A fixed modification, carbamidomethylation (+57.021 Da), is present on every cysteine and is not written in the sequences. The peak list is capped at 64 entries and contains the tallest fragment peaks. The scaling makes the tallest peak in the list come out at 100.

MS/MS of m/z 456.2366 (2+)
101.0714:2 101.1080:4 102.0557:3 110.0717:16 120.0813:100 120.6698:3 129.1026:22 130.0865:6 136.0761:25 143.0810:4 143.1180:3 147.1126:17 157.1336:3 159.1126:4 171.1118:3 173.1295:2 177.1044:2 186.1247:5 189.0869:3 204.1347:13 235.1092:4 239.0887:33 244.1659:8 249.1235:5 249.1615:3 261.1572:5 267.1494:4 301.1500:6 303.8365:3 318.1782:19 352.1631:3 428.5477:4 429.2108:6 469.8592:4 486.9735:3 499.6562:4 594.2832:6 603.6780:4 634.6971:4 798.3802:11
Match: IGFFENGK (99%)
Mods: none | Elemental formula: C43H62N10O12 | Calculated mass: 910.4549 Da | Precursor error: +4.1 ppm | Matched intensity: 60% | Backbone bonds with an ion: 6 of 7
Assignments: Imm-F at 120.08 | y1-H2O at 129.10 | b3 at 318.18 | y1 at 147.11 | y2 at 204.13 | y7 at 798.38 | b5 at 594.28 | y3-NH3 at 301.15 | y4-H2O at 429.21 | y1-NH3 at 130.09 | y2-H2O at 186.12 | Imm-K at 101.11 | int GFF at 352.16 | a2 at 143.12 | Imm-E at 102.06 | b2 at 171.11

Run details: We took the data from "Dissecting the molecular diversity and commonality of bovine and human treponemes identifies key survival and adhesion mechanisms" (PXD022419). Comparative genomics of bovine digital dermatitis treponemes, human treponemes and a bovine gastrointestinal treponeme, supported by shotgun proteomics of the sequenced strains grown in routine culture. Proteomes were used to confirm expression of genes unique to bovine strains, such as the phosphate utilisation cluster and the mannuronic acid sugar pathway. Experimental condition: organism: Treponema pedis; material: cell pellet. Protease used: trypsin. The instrument in this experiment was Q Exactive.